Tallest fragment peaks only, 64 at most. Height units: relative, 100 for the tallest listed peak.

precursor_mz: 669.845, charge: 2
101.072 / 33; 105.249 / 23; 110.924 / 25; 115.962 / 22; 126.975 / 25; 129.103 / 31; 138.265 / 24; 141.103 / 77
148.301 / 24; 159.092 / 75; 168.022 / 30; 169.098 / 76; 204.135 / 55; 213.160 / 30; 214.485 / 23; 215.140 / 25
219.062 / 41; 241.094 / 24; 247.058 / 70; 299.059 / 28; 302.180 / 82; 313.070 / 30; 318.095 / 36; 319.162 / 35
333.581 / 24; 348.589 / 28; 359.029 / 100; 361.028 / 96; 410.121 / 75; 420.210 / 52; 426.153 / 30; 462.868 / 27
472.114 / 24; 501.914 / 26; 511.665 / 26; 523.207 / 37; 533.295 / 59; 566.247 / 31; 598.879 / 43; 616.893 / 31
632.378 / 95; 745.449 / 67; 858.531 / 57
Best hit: APC[+45.9877]YLIVLTDGK
Estimated confidence: 0.99
Modified residues: methylthio (MMTS) blocking on C3 | Elemental formula: C60H99N13O17S2 | Explained intensity: 37% | Cleavages seen: 8 of 11 | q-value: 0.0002 | Protein match: Collagen alpha-5(VI) chain (Col6a5, A6H584) | Measured neutral mass: 1337.675 Da
Labelled peaks: y2 = 204.14, y3 = 319.16, y4 = 420.21, y5 = 533.30, y7 = 745.45, y8 = 858.53, b2 = 169.10, b3 = 318.10, y1-H2O = 129.10, a2 = 141.10, internal PC[+45.9877]Y = 410.12, internal C[+45.9877]YL = 426.15, internal PC[+45.9877]YL = 523.21

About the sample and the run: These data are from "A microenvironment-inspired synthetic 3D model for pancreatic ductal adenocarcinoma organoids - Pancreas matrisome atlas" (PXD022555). The sample comes from Mus musculus. The sample: strain: C57BL/6; material: pancreas; health: normal; extract: extracellular matrix proteins. For digestion, trypsin was used. Spectra were acquired on Q Exactive HF-X.